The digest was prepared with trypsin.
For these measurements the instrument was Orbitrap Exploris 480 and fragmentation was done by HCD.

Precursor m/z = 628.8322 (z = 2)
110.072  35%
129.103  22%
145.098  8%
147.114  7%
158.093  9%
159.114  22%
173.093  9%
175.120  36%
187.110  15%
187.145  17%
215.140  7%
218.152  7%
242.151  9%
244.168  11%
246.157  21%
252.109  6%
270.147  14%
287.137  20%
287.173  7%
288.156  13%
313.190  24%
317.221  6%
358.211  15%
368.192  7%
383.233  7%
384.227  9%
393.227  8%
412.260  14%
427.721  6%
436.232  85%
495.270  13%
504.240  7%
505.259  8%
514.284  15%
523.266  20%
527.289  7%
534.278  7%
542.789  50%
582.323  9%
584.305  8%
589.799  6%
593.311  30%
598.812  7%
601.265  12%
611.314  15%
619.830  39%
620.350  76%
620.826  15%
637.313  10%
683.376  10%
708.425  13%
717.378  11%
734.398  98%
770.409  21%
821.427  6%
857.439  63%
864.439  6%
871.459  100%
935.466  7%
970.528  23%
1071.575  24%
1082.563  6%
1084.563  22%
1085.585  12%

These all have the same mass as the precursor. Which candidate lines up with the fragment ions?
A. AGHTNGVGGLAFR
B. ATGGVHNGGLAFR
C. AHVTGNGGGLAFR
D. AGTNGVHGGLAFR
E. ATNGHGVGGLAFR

It is B, ATGGVHNGGLAFR. In terms of matched b and y ions, the counts are 7 for A, 16 for B, 7 for C, 8 for D and 12 for E.

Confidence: 0.99
Fragment annotation: 110.072 is immonium H, 145.098 is a(2), 158.093 is y(1)-NH3, 173.093 is b(2), 175.120 is y(1), 242.151 is internal-GLA, 252.109 is internal-HN, 287.137 is b(4), 368.192 is b(5)-H2O, 393.227 is y(3), 427.721 is y(8)-NH3(2+), 436.232 is y(8)(2+), 495.270 is a(6), 505.259 is b(6)-H2O, 514.284 is y(10)(2+), 523.266 is b(6), 534.278 is y(11)-NH3(2+), 542.789 is y(11)(2+), 584.305 is y(12)-H2O(2+), 593.311 is y(12)(2+), 619.830 is precursor-H2O(2+), 620.350 is y(6), 637.313 is b(7), 717.378 is y(7)-NH3, 734.398 is y(7), 864.439 is b(10), 871.459 is y(8), 970.528 is y(9), 1084.563 is y(11)